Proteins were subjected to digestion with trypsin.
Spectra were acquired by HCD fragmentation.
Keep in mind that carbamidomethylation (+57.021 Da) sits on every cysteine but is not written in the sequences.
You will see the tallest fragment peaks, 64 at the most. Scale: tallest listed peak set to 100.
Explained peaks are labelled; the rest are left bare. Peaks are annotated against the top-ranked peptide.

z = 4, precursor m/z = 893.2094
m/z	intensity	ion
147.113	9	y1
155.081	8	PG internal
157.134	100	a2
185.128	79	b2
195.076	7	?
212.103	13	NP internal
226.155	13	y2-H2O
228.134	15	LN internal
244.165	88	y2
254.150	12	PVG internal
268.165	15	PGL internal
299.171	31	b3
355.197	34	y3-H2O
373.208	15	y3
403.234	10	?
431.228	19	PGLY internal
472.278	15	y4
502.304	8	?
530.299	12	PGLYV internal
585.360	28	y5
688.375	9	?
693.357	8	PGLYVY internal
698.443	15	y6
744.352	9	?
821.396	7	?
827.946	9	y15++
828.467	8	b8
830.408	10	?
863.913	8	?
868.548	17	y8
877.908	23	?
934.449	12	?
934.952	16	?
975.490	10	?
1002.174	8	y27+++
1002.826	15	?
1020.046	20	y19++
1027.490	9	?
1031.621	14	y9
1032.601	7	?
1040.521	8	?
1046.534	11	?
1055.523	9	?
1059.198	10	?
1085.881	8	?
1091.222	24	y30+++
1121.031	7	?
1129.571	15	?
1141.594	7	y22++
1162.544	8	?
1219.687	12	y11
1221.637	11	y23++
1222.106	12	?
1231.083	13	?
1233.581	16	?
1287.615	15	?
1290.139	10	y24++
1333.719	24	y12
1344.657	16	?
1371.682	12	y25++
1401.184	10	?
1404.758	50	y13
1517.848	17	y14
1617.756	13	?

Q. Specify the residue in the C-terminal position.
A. K, lysine.

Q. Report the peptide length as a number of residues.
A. It contains 33 residues.

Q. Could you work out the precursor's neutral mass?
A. 3568.808 Da, found by subtracting 1.00728 from the m/z and multiplying the difference by 4.

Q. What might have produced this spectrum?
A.
  ALNPGLYVYHCATAPVGMHIANGMYGLILVEPK (confidence 99%)

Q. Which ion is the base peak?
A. m/z 157.134, ion a2, the first 2 residues (AL), charge 1+, minus CO.